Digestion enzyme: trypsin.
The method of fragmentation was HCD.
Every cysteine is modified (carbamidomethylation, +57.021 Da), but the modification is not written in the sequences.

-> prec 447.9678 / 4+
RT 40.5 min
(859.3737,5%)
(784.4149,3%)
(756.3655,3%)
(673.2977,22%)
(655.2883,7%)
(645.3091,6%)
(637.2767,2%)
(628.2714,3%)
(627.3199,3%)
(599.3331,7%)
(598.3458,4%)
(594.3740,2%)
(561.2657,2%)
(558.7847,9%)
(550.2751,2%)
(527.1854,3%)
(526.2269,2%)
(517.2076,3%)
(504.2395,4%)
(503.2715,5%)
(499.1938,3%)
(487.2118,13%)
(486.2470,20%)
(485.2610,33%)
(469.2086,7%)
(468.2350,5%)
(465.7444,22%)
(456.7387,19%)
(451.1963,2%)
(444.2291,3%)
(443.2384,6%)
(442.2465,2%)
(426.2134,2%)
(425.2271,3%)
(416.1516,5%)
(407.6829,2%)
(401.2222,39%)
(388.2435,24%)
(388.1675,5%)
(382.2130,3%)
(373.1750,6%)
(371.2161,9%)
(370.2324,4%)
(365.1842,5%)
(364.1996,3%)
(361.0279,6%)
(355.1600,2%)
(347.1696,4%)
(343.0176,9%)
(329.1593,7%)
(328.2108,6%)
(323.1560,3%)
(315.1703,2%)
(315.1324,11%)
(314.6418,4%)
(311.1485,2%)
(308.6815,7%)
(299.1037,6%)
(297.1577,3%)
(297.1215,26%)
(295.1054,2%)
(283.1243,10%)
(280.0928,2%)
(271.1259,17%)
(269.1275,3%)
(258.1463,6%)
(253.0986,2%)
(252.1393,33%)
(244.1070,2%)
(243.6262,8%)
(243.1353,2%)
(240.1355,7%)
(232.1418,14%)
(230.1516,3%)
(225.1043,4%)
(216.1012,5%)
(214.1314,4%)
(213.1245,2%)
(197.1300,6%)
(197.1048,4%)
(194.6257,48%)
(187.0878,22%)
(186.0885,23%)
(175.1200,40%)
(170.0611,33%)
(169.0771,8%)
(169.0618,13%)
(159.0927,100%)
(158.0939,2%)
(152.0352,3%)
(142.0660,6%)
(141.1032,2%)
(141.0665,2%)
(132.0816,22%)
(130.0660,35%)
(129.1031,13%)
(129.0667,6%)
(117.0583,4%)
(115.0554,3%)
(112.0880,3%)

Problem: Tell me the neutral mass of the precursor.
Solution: The m/z less the proton mass (1.00728), all multiplied by 4, is 1787.842 Da.

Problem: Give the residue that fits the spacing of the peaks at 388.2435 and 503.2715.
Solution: The gap comes to 115.0280. The residue that fits is asparagine (N) with deamidation, residue mass 115.0269.

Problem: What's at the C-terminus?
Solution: R = arginine.

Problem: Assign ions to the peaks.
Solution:
m/z 175.1200: y1 +R
m/z 388.2435: y3 +GR
m/z 194.6257: y3^2+
m/z 503.2715: y4 +N(deam)
m/z 252.1393: y4^2+
m/z 308.6815: y5^2+ +I
m/z 401.2222: y7^2+ +GQ
m/z 465.7444: y8^2+ +E
m/z 558.7847: y9^2+ +W
m/z 258.1463: b2 +KE
m/z 373.1750: b3 +D
m/z 187.0878: b3^2+
m/z 673.2977: b6 +GGW
m/z 859.3737: b7 +W
m/z 158.0939: y1-NH3
m/z 370.2324: y3-H2O
m/z 371.2161: y3-NH3
m/z 485.2610: y4-H2O
m/z 486.2470: y4-NH3
m/z 243.6262: y4-NH3^2+
m/z 599.3331: y5-NH3
m/z 364.1996: y6-NH3^2+
m/z 784.4149: y7-NH3
m/z 456.7387: y8-H2O^2+
m/z 550.2751: y9-NH3^2+
m/z 240.1355: b2-H2O
m/z 355.1600: b3-H2O
m/z 469.2086: b5-H2O
m/z 655.2883: b6-H2O
m/z 230.1516: a2
m/z 186.0885: internal GQ
m/z 214.1314: internal GR
m/z 244.1070: internal GW
m/z 297.1215: internal EGQ-H2O
m/z 315.1324: internal EGQ
m/z 329.1593: internal N(deam)GR
m/z 442.2465: internal IN(deam)GR
m/z 487.2118: internal GGWW
m/z 112.0880: imm. R-NH3
m/z 159.0927: imm. W

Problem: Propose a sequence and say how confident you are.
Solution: KEDGGWWEGQIN(deam)GRR
Probability correct: 99%

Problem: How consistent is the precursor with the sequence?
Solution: A theoretical m/z of 447.9658 puts the error at +4.5 ppm.

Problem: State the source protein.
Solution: SH3 domain-containing kinase-binding protein 1 (SH3KBP1, Q96B97), residues 31 to 45.